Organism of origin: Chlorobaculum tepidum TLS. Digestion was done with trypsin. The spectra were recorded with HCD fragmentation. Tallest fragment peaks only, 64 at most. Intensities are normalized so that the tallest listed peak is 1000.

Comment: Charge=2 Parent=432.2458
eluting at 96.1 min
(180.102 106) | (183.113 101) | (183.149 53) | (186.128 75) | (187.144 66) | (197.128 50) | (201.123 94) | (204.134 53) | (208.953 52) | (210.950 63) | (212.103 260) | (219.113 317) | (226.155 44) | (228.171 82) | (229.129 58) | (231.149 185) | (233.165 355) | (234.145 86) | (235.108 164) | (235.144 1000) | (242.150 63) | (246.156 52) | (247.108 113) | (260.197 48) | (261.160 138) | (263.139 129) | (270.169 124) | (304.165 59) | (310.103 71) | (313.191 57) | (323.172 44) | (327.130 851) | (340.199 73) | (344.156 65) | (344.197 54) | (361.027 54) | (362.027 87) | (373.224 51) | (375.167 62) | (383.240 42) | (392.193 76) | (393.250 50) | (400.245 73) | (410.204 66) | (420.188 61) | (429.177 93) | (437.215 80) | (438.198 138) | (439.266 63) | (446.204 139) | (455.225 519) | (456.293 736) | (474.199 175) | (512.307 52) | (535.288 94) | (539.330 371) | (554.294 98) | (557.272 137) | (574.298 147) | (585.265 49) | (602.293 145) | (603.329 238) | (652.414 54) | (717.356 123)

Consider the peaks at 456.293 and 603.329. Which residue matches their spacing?
The residue mass of methionine (M) with oxidation is 147.035, which matches the gap of 147.036.

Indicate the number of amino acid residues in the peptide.
7 residues.

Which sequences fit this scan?
FLM(ox)PLAR (confidence 95%)

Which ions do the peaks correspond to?
- y2, 246.16
- y4, 456.29
- y5, 603.33
- b2, 261.16
- y2-NH3, 229.13
- y4-NH3, 439.27
- y5-CH4SO, 539.33
- y6-CH4SO, 652.41
- b3-CH4SO, 344.20
- a2, 233.17
- parent-CH4SO++, 400.25

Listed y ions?
y2, y4 and y5.